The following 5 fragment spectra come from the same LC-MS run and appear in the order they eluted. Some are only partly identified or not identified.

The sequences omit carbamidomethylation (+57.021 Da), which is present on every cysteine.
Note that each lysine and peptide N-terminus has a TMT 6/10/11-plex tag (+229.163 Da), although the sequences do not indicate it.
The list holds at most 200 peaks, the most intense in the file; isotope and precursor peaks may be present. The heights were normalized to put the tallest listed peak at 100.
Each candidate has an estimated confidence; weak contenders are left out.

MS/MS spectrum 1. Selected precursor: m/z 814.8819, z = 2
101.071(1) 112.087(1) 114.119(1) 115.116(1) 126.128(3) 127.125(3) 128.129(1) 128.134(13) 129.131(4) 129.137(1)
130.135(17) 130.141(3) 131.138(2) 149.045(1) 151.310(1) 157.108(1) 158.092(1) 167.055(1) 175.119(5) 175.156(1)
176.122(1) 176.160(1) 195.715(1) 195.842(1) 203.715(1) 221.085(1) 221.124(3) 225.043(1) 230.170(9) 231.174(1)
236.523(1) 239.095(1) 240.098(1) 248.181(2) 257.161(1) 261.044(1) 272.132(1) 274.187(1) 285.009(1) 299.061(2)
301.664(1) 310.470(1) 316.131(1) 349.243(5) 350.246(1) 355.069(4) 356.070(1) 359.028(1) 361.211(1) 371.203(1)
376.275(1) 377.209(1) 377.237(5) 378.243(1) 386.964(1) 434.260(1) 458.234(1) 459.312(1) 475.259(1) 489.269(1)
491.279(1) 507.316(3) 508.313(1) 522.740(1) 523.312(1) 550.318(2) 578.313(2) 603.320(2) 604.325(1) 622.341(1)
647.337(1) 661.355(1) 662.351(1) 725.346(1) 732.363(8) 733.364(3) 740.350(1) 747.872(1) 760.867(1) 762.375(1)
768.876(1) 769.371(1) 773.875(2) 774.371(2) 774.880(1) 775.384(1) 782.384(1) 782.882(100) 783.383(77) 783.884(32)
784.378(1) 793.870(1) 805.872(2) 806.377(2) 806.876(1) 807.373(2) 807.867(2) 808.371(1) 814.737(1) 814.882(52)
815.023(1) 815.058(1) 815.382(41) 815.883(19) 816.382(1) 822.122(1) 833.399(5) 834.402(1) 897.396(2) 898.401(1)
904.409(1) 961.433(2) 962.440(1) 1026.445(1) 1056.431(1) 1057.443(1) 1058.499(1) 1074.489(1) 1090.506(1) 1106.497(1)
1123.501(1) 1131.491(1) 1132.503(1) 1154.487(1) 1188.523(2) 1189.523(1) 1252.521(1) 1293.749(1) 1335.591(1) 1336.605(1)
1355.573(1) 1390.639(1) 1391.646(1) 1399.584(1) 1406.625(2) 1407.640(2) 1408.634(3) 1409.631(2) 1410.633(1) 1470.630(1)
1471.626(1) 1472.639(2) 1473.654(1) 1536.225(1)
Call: FGGSM[Oxidation]GDEQSNVR, 90%
Error: +1.8 ppm
Termini: one end was not made by the enzyme
Assigned peaks:
782.882 → precursor-CH4SO^2
783.383 → precursor-CH4SO^2 isotope
814.882 → precursor^2
815.382 → precursor^2 isotope
783.884 → precursor-CH4SO^2 2nd isotope
815.883 → precursor^2 2nd isotope
130.135 → tag reporter
128.134 → tag reporter
230.170 → tag ion
732.363 → y(6)
833.399 → b(7)-CH4SO
175.119 → y(1)
377.237 → b(1)
349.243 → a(1)
129.131 → tag reporter
127.125 → tag reporter
733.364 → y(6) isotope
130.141 → tag reporter
126.128 → tag reporter
603.320 → y(5)
131.138 → tag reporter
550.318 → a(4)
805.872 → precursor-H2O^2
806.377 → precursor-H2O^2 isotope
897.396 → b(7)
1188.523 → y(12)-CH4SO
578.313 → b(4)
962.440 → b(8)-CH4SO
834.402 → b(7)-CH4SO isotope
1189.523 → y(12)-CH4SO isotope
806.876 → precursor-H2O^2 2nd isotope
434.260 → b(2)
491.279 → b(3)
904.409 → y(8)
898.401 → b(7) isotope
1026.445 → b(8)
128.129 → tag reporter
158.092 → y(1)-NH3
274.187 → y(2)
378.243 → b(1) isotope
129.137 → tag reporter
371.203 → y(3)-NH3
1390.639 → b(12)-CH4SO
257.161 → y(2)-NH3
458.234 → y(4)-NH3
112.087 → R-NH3 immonium
1252.521 → y(12)
816.382 → precursor^2 3rd isotope
231.174 → tag ion isotope
1090.506 → b(9)-CH4SO
1355.573 → b(11)
725.346 → b(5)
604.325 → y(5) isotope
475.259 → y(4)
350.246 → a(1) isotope
101.071 → Q immonium
176.122 → y(1) isotope
1391.646 → b(12)-CH4SO isotope
1154.487 → b(9)
157.108 → y(1)-H2O

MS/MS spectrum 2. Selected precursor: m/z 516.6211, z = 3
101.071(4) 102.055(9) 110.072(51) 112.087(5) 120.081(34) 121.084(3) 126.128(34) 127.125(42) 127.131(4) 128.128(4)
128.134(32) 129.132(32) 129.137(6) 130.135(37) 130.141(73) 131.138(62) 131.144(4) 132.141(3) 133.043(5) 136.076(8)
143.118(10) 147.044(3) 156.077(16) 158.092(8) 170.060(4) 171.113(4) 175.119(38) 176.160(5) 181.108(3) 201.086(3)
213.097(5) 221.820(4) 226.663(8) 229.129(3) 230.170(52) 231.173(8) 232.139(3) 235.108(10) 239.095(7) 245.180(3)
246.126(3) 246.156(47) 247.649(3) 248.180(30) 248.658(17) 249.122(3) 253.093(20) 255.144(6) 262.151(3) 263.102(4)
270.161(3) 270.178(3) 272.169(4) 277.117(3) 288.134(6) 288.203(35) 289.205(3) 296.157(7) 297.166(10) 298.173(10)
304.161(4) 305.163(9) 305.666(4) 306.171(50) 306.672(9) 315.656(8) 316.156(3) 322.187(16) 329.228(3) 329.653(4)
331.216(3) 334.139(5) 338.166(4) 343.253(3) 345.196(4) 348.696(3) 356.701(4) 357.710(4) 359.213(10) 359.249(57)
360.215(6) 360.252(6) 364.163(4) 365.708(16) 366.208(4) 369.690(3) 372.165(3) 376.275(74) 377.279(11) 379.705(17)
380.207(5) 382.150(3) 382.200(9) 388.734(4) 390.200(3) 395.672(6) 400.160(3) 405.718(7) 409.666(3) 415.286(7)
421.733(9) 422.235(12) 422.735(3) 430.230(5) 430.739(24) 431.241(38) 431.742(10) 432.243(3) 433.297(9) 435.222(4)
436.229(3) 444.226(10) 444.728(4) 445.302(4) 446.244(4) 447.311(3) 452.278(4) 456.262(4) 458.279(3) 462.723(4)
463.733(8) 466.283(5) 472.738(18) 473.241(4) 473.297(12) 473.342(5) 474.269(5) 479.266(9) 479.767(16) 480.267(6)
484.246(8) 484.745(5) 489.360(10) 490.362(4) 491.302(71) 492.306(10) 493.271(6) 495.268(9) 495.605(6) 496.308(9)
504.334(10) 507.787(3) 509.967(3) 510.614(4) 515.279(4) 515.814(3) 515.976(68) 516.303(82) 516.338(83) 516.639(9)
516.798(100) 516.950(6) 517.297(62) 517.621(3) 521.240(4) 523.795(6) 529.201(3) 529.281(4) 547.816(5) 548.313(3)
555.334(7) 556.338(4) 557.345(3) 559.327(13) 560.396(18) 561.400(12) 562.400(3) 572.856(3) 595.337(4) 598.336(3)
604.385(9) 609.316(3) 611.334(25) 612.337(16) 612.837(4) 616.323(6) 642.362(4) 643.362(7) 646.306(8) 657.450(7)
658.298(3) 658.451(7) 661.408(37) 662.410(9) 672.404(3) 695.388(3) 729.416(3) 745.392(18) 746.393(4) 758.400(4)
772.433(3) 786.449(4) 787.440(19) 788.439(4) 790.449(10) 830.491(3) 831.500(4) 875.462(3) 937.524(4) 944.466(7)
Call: unassigned

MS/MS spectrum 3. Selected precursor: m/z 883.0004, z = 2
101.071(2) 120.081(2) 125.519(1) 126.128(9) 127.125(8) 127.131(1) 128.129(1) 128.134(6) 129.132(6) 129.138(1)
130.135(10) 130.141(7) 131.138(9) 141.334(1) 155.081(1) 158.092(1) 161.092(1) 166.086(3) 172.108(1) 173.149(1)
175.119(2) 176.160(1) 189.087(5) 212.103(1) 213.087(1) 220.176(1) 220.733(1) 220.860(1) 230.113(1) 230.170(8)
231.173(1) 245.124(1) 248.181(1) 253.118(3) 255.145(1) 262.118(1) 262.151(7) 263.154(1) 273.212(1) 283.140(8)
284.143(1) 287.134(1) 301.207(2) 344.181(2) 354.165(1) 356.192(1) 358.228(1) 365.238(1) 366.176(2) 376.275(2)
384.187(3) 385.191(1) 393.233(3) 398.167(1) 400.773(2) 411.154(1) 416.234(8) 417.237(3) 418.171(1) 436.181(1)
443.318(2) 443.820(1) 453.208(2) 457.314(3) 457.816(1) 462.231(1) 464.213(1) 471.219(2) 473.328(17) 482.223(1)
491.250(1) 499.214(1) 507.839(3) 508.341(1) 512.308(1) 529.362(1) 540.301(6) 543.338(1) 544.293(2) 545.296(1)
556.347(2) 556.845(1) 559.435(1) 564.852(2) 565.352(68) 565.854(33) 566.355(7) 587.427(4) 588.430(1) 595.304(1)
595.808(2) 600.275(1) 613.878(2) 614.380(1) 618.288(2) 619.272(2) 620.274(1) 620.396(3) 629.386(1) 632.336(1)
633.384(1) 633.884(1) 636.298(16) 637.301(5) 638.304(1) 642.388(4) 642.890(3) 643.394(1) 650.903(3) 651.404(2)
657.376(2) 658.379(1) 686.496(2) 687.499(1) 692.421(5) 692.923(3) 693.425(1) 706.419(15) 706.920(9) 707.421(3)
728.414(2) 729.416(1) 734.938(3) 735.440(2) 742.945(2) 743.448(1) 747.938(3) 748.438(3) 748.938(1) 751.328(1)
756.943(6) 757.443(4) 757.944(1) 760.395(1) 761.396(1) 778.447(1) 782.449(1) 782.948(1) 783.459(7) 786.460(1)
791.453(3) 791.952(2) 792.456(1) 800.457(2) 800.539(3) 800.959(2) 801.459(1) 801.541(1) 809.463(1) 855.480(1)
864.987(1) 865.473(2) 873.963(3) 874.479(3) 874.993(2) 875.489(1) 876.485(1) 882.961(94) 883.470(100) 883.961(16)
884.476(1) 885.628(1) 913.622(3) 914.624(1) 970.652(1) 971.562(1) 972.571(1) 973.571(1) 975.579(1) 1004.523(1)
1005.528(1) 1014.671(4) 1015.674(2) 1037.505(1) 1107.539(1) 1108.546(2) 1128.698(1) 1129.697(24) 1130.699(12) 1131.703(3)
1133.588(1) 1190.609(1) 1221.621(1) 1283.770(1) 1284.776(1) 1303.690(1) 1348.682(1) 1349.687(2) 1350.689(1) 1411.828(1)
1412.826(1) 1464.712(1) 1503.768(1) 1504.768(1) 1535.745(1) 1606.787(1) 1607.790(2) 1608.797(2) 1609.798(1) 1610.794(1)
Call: KVNITDPGQTSF, 99%
Error: +2.2 ppm
Termini: one end was not made by the enzyme
Assigned peaks:
565.352 → b(6)^2
565.854 → b(6)^2 isotope
1129.697 → b(6)
636.298 → y(6)
706.419 → b(9)^2
1130.699 → b(6) isotope
130.135 → tag reporter
131.138 → tag reporter
126.128 → tag reporter
706.920 → b(9)^2 isotope
127.125 → tag reporter
230.170 → tag ion
283.140 → internal-PGQ
130.141 → tag reporter
566.355 → b(6)^2 2nd isotope
129.132 → tag reporter
128.134 → tag reporter
756.943 → b(10)^2
637.301 → y(6) isotope
189.087 → internal-TS
757.443 → b(10)^2 isotope
587.427 → b(1)
642.388 → b(8)^2
1014.671 → b(5)
747.938 → b(10)-H2O^2
913.622 → b(4)
874.479 → precursor-NH3^2
384.187 → internal-PGQT
253.118 → y(2)
707.421 → b(9)^2 2nd isotope
748.438 → b(10)-H2O^2 isotope
166.086 → y(1)
1131.703 → b(6) 2nd isotope
800.539 → b(3)
642.890 → b(8)^2 isotope
791.453 → b(11)-H2O^2
800.959 → b(11)^2 isotope
686.496 → b(2)
791.952 → b(11)-H2O^2 isotope
120.081 → F immonium
800.457 → b(11)^2
618.288 → y(6)-H2O
556.347 → b(6)-H2O^2
619.272 → y(6)-NH3
471.219 → internal-PGQTS
1015.674 → b(5) isotope
101.071 → Q immonium
613.878 → b(7)^2
1411.828 → b(9)
556.845 → b(6)-H2O^2 isotope
161.092 → internal-TS-CO
914.624 → b(4) isotope
757.944 → b(10)^2 2nd isotope
1283.770 → b(8)
398.167 → internal-DPGQ
885.628 → a(4)
748.938 → b(10)-H2O^2 2nd isotope
614.380 → b(7)^2 isotope
354.165 → y(3)
464.213 → y(4)-H2O
230.113 → internal-QT
633.384 → b(8)-H2O^2
287.134 → internal-GQT
801.541 → b(3) isotope
588.430 → b(1) isotope
751.328 → y(7)
1412.826 → b(9) isotope
1284.776 → b(8) isotope
633.884 → b(8)-H2O^2 isotope
127.131 → tag reporter
482.223 → y(4)
801.459 → b(11)^2 2nd isotope
212.103 → internal-QT-H2O
284.143 → internal-PGQ isotope
155.081 → internal-PG
792.456 → b(11)-H2O^2 2nd isotope
129.138 → tag reporter
643.394 → b(8)^2 2nd isotope
213.087 → internal-DP
559.435 → a(1)
385.191 → internal-PGQT isotope
638.304 → y(6) 2nd isotope
620.274 → y(6)-NH3 isotope
128.129 → tag reporter
687.499 → b(2) isotope
231.173 → tag ion isotope

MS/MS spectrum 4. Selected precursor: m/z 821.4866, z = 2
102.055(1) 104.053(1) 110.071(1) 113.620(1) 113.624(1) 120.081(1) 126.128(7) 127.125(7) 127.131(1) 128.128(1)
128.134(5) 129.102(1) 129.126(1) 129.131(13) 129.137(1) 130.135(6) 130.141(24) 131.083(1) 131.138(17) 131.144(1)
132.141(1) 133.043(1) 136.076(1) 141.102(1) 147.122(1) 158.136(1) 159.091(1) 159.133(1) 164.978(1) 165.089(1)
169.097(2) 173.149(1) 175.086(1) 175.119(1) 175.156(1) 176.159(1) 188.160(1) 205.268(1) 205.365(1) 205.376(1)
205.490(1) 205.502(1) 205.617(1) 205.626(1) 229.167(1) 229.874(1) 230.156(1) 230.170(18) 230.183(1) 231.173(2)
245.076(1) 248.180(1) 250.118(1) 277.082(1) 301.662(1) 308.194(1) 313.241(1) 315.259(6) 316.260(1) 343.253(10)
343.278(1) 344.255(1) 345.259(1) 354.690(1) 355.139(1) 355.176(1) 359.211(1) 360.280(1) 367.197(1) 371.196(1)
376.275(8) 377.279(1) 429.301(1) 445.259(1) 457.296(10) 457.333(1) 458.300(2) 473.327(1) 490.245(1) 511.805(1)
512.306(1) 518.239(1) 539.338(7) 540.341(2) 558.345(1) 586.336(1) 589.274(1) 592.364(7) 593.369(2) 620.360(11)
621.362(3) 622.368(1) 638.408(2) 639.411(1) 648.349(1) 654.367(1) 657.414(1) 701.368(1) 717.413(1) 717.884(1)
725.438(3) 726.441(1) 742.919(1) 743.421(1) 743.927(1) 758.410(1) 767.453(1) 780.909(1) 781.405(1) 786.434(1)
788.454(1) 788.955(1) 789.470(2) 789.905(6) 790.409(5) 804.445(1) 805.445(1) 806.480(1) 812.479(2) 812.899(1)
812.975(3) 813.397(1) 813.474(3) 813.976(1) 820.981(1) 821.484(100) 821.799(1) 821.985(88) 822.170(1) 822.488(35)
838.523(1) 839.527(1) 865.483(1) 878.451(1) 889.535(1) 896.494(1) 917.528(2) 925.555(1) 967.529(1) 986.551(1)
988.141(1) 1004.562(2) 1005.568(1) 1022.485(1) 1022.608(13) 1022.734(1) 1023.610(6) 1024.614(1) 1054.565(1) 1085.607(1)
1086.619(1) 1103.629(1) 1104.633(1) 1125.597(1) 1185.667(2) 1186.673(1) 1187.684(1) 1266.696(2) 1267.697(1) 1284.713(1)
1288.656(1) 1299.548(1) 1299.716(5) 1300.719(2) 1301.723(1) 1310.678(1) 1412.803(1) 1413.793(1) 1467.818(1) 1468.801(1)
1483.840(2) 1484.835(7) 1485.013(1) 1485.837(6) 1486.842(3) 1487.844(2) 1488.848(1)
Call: INYPSLSVYK, 99%
Error: +2.6 ppm
Termini: one end was not made by the enzyme
Assigned peaks:
821.484 → precursor^2
821.985 → precursor^2 isotope
822.488 → precursor^2 2nd isotope
130.141 → tag reporter
230.170 → tag ion
131.138 → tag reporter
1022.608 → y(7)
129.131 → tag reporter
620.360 → b(3)
457.296 → b(2)
343.253 → b(1)
376.275 → y(1)
126.128 → tag reporter
592.364 → a(3)
539.338 → y(2)
127.125 → tag reporter
1023.610 → y(7) isotope
130.135 → tag reporter
315.259 → a(1)
128.134 → tag reporter
1299.716 → y(9)
812.975 → precursor-NH3^2
621.362 → b(3) isotope
725.438 → y(4)
813.474 → precursor-NH3^2 isotope
1300.719 → y(9) isotope
638.408 → y(3)
458.300 → b(2) isotope
1004.562 → b(7)
540.341 → y(2) isotope
1185.667 → y(8)
917.528 → b(6)
812.479 → precursor-H2O^2
593.369 → a(3) isotope
1266.696 → b(9)
231.173 → tag ion isotope
344.255 → b(1) isotope
1103.629 → b(8)
804.445 → b(5)
377.279 → y(1) isotope
1024.614 → y(7) 2nd isotope
726.441 → y(4) isotope
131.144 → tag reporter
838.523 → y(5)
925.555 → y(6)
129.137 → tag reporter
889.535 → a(6)
813.976 → precursor-NH3^2 2nd isotope
1267.697 → b(9) isotope
136.076 → Y immonium
1186.673 → y(8) isotope
128.128 → tag reporter
1005.568 → b(7) isotope
1301.723 → y(9) 2nd isotope
1104.633 → b(8) isotope
639.411 → y(3) isotope
132.141 → tag reporter isotope
129.126 → tag reporter
429.301 → a(2)
717.413 → b(4)
511.805 → y(7)^2
986.551 → b(7)-H2O
1187.684 → y(8) 2nd isotope
127.131 → tag reporter
786.434 → b(5)-H2O
839.527 → y(5) isotope
805.445 → b(5) isotope
622.368 → b(3) 2nd isotope
316.260 → a(1) isotope
345.259 → b(1) 2nd isotope
512.306 → y(7)^2 isotope

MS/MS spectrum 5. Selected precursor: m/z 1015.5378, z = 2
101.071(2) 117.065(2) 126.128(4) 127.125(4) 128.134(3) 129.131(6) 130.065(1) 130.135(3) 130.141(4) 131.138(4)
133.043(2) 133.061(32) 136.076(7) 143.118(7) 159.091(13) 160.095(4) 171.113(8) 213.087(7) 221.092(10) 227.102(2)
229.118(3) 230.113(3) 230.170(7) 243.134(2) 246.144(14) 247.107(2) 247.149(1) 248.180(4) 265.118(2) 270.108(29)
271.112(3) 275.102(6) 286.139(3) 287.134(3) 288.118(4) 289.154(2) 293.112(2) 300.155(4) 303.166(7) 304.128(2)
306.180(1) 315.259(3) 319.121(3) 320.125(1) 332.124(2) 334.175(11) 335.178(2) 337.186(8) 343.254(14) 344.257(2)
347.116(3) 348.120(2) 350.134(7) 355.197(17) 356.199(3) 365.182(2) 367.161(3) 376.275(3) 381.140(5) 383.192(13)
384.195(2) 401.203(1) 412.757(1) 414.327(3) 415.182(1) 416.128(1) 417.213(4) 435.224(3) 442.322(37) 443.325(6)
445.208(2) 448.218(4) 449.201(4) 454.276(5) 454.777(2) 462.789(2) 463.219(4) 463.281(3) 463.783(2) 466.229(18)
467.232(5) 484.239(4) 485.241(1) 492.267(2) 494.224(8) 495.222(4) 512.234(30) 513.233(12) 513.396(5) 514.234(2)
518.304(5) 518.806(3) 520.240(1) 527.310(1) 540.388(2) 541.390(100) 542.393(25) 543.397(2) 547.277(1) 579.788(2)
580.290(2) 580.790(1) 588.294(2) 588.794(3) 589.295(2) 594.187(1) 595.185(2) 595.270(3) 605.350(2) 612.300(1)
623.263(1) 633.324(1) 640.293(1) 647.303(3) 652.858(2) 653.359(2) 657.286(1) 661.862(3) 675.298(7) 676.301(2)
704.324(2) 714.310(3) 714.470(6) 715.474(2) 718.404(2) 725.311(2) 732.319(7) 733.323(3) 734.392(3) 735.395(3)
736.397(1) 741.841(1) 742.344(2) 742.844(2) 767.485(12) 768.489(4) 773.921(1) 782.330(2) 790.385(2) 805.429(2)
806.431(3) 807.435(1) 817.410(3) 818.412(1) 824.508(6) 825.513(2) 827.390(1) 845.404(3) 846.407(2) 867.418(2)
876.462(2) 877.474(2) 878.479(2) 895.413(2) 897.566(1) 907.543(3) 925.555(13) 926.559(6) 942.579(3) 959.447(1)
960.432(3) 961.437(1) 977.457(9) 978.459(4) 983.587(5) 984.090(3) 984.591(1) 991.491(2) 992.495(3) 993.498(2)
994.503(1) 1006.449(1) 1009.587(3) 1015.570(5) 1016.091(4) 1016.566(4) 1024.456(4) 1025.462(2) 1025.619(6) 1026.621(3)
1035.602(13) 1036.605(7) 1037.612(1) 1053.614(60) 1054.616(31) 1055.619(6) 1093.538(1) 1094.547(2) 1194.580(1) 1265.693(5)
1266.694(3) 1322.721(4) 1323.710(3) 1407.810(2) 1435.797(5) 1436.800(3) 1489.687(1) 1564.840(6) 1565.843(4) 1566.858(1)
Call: LVVPEGTQPDGLEYGLN, 99%
Error: +2.0 ppm
Termini: one end was not made by the enzyme
Assigned peaks:
541.390 → b(3)
1053.614 → b(8)
442.322 → b(2)
133.061 → y(1)
1054.616 → b(8) isotope
512.234 → internal-PDGLE
270.108 → internal-PDG
542.393 → b(3) isotope
466.229 → y(4)
246.144 → y(2)
343.254 → b(1)
383.192 → internal-VPEG
925.555 → b(7)
1035.602 → b(8)-H2O
513.233 → internal-PEGTQ
767.485 → b(5)
334.175 → internal-YGL
221.092 → internal-YG
977.457 → y(9)
171.113 → internal-GL
143.118 → internal-GL-CO
136.076 → Y immonium
675.298 → internal-PDGLEY
1036.605 → b(8)-H2O isotope
230.170 → tag ion
350.134 → internal-EYG
303.166 → y(3)
213.087 → internal-PD
1055.619 → b(8) 2nd isotope
1025.619 → a(8)
443.325 → b(2) isotope
824.508 → b(6)
275.102 → internal-EY-H2O
926.559 → b(7) isotope
1564.840 → b(13)
129.131 → tag reporter
513.396 → a(3)
1435.797 → b(12)
1265.693 → b(10)
467.232 → y(4) isotope
768.489 → b(5) isotope
978.459 → y(9) isotope
126.128 → tag reporter
127.125 → tag reporter
288.118 → internal-EGT
130.141 → tag reporter
449.201 → y(4)-NH3
131.138 → tag reporter
1565.843 → b(13) isotope
1322.721 → b(11)
300.155 → internal-GLE
448.218 → y(4)-H2O
463.219 → internal-GLEY
1436.800 → b(12) isotope
130.135 → tag reporter
1026.621 → a(8) isotope
286.139 → y(3)-NH3
287.134 → internal-GTQ
315.259 → a(1)
414.327 → a(2)
128.134 → tag reporter
1266.694 → b(10) isotope
271.112 → internal-PDG isotope
229.118 → y(2)-NH3
230.113 → internal-TQ
907.543 → b(7)-H2O
595.270 → y(5)
960.432 → y(9)-NH3
676.301 → internal-PDGLEY isotope
243.134 → internal-LE
514.234 → internal-PEGTQ isotope
101.071 → Q immonium
384.195 → internal-VPEG isotope
293.112 → internal-EY
332.124 → internal-EYG-H2O
543.397 → b(3) 2nd isotope
227.102 → internal-PE
335.178 → internal-YGL isotope
825.513 → b(6) isotope
1407.810 → a(12)
265.118 → internal-EY-CO
344.257 → b(1) isotope
959.447 → y(9)-H2O
1489.687 → y(14)
1566.858 → b(13) 2nd isotope
897.566 → a(7)
415.182 → internal-DGLE
247.149 → y(2) isotope
961.437 → y(9)-NH3 isotope
1037.612 → b(8)-H2O 2nd isotope

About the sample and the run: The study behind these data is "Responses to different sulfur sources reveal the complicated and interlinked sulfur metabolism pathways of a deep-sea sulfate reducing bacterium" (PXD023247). organism=Oceanidesulfovibrio marinus. The sample: run type: fraction series; strain: CS1; material: cells. The digest was prepared with trypsin. Data were collected with HCD fragmentation on Q Exactive Plus.